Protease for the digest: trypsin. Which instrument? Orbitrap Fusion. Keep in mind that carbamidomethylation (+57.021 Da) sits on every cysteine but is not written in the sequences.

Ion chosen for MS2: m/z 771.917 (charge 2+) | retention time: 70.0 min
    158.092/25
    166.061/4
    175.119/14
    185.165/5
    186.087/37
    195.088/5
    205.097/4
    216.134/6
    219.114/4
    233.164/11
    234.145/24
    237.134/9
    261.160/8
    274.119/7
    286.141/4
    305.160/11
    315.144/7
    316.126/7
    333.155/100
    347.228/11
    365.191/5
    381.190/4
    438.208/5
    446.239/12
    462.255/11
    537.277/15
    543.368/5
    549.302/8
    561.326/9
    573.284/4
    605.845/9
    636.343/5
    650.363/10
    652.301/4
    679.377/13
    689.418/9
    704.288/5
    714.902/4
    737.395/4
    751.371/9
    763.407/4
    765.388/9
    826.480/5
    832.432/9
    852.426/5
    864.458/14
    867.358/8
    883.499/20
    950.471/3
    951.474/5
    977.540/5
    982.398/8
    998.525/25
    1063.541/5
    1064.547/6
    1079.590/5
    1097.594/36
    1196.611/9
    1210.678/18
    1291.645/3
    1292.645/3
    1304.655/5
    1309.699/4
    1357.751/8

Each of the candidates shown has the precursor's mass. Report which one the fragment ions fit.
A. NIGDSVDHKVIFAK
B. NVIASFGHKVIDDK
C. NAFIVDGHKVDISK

NAFIVDGHKVDISK, choice C.

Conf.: confident, 99%
Fragment assignments: 158.09 -> a2; 186.09 -> b2; 195.09 -> int. GH; 216.13 -> y2-H2O; 219.11 -> int. AF; 233.16 -> int. FI-CO; 234.15 -> y2; 261.16 -> int. FI; 305.16 -> a3; 315.14 -> b3-H2O; 316.13 -> b3-NH3; 333.16 -> b3; 347.23 -> y3; 438.21 -> int. DGHK; 446.24 -> b4; 462.26 -> y4; 549.30 -> y10++; 561.33 -> y5; 605.85 -> y11++; 679.38 -> y12++; 689.42 -> y6; 714.90 -> y13++; 763.41 -> precursor-NH3++; 826.48 -> y7; 883.50 -> y8; 998.53 -> y9; 1064.55 -> b10-NH3; 1079.59 -> y10-H2O; 1097.59 -> y10; 1196.61 -> b11; 1210.68 -> y11; 1309.70 -> b12; 1357.75 -> y12